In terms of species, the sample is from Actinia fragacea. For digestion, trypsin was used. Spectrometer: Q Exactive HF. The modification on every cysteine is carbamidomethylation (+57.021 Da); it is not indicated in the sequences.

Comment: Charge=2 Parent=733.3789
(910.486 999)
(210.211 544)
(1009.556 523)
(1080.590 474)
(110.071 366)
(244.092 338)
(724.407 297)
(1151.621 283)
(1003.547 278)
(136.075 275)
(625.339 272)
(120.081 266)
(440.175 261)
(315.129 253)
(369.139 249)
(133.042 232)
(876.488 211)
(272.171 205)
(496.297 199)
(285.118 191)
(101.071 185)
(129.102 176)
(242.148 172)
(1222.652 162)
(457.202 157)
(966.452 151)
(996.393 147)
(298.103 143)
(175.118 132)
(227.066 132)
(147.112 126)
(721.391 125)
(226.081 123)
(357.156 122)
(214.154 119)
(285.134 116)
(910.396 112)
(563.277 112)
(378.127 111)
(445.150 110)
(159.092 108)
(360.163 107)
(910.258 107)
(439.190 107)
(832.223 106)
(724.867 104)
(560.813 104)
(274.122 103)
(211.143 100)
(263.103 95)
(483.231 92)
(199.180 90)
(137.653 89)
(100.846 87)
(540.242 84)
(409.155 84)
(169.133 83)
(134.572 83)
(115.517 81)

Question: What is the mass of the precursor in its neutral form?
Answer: Result 1464.743 Da; calc: (m/z − 1.00728) × 2.

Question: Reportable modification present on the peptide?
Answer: No modifications to list.

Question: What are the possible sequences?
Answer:
- QDAAAVWVEHIAR	99%

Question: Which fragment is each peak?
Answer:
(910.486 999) y7
(210.211 544) unknown
(1009.556 523) y8
(1080.590 474) y9
(110.071 366) imm(H)
(244.092 338) b2
(724.407 297) y6
(1151.621 283) y10
(1003.547 278) unknown
(136.075 275) unknown
(625.339 272) y5
(120.081 266) unknown
(440.175 261) b5-NH3
(315.129 253) b3
(369.139 249) b4-NH3
(133.042 232) unknown
(876.488 211) unknown
(272.171 205) unknown
(496.297 199) y4
(285.118 191) unknown
(101.071 185) a1
(129.102 176) unknown
(242.148 172) internal AAV
(1222.652 162) unknown
(457.202 157) b5
(966.452 151) unknown
(996.393 147) unknown
(298.103 143) b3-NH3
(175.118 132) y1
(227.066 132) b2-NH3
(147.112 126) unknown
(721.391 125) unknown
(226.081 123) b2-H2O
(357.156 122) unknown
(214.154 119) unknown
(285.134 116) unknown
(910.396 112) unknown
(563.277 112) unknown
(378.127 111) unknown
(445.150 110) unknown
(159.092 108) imm(W)
(360.163 107) unknown
(910.258 107) unknown
(439.190 107) b5-H2O
(832.223 106) unknown
(724.867 104) precursor-NH3^2+
(560.813 104) unknown
(274.122 103) unknown
(211.143 100) unknown
(263.103 95) unknown
(483.231 92) unknown
(199.180 90) unknown
(137.653 89) unknown
(100.846 87) unknown
(540.242 84) unknown
(409.155 84) unknown
(169.133 83) unknown
(134.572 83) unknown
(115.517 81) unknown

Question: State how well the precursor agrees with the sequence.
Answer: Calculated m/z: 733.3810; error: -2.8 ppm.

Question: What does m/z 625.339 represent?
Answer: m/z 625.339 is assigned as y5, that is, the last 5 residues (EHIAR), charge 1+.

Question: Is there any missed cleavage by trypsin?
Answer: No, none.

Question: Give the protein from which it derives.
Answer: Uncharacterized protein LOC116293127 (LOC116293127, A0A6P8HN24, Actinia tenebrosa), residues 156 to 168.